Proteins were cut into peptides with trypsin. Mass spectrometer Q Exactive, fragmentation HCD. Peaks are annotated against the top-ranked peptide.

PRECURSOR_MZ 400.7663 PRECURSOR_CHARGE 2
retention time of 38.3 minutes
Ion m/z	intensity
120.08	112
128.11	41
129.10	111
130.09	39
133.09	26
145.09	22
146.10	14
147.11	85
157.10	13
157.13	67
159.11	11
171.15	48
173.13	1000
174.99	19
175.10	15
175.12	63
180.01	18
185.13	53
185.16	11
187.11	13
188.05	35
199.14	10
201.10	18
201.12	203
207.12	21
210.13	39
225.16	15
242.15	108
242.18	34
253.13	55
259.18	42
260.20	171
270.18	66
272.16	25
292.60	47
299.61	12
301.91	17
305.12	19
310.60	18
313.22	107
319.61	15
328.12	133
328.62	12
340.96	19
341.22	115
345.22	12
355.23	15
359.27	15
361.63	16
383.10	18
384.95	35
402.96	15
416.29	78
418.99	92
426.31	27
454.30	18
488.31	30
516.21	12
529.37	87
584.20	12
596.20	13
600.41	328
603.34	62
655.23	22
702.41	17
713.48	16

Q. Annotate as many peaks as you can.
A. 147.11 (y1) | 260.20 (y2) | 359.27 (y3) | 416.29 (y4) | 529.37 (y5) | 600.41 (y6) | 201.12 (b2) | 272.16 (b3) | 129.10 (y1-H2O) | 130.09 (y1-NH3) | 242.18 (y2-H2O) | 173.13 (a2) | 157.10 (int GV) | 157.13 (int LA-CO) | 185.13 (int LA) | 242.15 (int ALG) | 270.18 (int LGV) | 341.22 (int ALGV)

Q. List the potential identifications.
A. SLALGVLK (99%)